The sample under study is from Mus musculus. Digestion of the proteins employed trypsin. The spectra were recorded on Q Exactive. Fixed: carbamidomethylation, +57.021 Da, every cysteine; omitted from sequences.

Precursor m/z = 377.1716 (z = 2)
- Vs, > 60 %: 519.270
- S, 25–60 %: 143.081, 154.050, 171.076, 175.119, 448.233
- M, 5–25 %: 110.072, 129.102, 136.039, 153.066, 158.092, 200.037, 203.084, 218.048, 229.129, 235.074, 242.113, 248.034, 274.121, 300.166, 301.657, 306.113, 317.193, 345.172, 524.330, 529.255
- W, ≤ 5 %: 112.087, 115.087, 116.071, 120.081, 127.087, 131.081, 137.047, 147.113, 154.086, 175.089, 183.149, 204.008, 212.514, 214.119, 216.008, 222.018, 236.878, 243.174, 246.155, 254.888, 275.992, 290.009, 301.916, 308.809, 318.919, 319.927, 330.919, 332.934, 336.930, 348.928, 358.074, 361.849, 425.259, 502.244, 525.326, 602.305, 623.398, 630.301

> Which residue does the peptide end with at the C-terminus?
R, that is, arginine.

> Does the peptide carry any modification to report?
Yes, the following: oxidation on M2.

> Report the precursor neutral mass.
752.329 Da, the result of (m/z minus 1.00728) times 2.

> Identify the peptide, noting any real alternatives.
SM(+15.99)AMAAR [almost certain]

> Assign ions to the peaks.
mz,ion
175.119,y1
246.155,y2
317.193,y3
448.233,y4
519.270,y5
235.074,b2
306.113,b3
158.092,y1-NH3
229.129,y2-NH3
300.166,y3-NH3
502.244,y5-NH3
602.305,y6-CH4SO
171.076,b2-CH4SO
242.113,b3-CH4SO
345.172,precursor-CH4SO^2+
274.121,int(AMA)
112.087,immonium R-NH3

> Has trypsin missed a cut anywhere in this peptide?
Zero.

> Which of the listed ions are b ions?
b2 and b3.